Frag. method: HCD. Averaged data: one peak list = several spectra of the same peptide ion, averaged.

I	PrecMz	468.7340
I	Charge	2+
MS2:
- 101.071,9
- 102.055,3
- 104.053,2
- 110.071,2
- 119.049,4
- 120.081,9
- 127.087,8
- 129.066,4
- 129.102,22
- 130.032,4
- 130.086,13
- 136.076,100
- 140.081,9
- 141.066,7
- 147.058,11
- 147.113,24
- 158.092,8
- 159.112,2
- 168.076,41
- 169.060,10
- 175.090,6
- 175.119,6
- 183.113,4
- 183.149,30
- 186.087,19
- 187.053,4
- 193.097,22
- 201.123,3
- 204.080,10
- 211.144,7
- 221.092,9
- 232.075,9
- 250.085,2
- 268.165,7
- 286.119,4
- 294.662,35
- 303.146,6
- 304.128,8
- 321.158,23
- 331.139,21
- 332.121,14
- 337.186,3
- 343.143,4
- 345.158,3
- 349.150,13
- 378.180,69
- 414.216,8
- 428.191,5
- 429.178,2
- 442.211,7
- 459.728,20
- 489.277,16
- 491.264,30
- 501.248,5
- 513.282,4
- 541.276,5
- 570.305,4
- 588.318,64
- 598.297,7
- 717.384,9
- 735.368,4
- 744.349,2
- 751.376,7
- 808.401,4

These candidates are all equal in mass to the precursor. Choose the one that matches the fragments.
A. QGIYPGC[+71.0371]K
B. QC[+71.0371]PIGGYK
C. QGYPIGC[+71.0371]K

Choice C (QGYPIGC[+71.0371]K). b and y ions matched: 6 for A, 2 for B and 10 for C.

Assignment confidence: confident, 99%
Peak assignments: 147.113 is y1, 321.158 is y2, 378.180 is y3, 491.264 is y4, 588.318 is y5, 294.662 is y5++, 751.376 is y6, 808.401 is y7, 186.087 is b2, 349.150 is b3, 129.102 is y1-H2O, 130.086 is y1-NH3, 303.146 is y2-H2O, 304.128 is y2-NH3, 168.076 is b2-H2O, 169.060 is b2-NH3, 331.139 is b3-H2O, 332.121 is b3-NH3, 428.191 is b4-H2O, 429.178 is b4-NH3, 541.276 is b5-H2O, 598.297 is b6-H2O, 101.071 is a1, 158.092 is a2, 459.728 is precursor-H2O++, 183.149 is int PI-CO, 193.097 is int GY-CO, 204.080 is int GC[+71.0371]-CO, 211.144 is int PI, 221.092 is int GY, 232.075 is int GC[+71.0371], 268.165 is int PIG, 345.158 is int IGC[+71.0371], 442.211 is int PIGC[+71.0371], 136.076 is imm. Y